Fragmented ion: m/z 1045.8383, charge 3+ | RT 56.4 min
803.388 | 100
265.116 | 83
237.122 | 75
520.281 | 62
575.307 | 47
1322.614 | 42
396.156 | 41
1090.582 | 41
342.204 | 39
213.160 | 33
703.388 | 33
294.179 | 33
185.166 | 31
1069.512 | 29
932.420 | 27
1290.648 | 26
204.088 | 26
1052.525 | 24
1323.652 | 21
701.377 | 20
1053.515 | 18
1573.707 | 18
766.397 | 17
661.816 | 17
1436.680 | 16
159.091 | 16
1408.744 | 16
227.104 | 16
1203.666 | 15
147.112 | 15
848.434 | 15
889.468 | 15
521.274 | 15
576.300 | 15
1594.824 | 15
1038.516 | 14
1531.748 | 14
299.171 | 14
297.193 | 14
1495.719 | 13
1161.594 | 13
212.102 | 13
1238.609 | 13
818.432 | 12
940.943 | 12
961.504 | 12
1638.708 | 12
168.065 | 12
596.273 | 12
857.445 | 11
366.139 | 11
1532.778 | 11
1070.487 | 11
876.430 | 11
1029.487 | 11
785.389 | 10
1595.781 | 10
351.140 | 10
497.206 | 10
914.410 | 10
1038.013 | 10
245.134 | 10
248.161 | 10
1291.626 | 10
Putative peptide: TYMLAFDVNDEKNWGLSVYADKPETTK, 99%
Modified residues: none
Calculated mass: 3134.4907 Da
Error: +0.8 ppm
Share of listed intensity explained: 31%
Protein: Alpha-1-acid glycoprotein 1 (ORM1, P02763)
Taxon: Homo sapiens
Residues whose order the peaks leave open: T1-Y2, L4-N13, G15-L16, P23-T25
Ions assigned: 147.112 [y1] | 159.091 [immonium W] | 237.122 [a2] | 248.161 [y2] | 265.116 [b2] | 396.156 [b3] | 575.307 [y5] | 576.300 [y10²⁺] | 703.388 [y6] | 818.432 [y7] | 889.468 [y8] | 940.943 [b16-NH3²⁺] | 1052.525 [y9] | 1238.609 [y11] | 1408.744 [y13] | 1594.824 [y14]

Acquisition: The origin of the sample is Homo sapiens. The peptides come from proteins digested with trypsin. Data acquired on Q Exactive HF.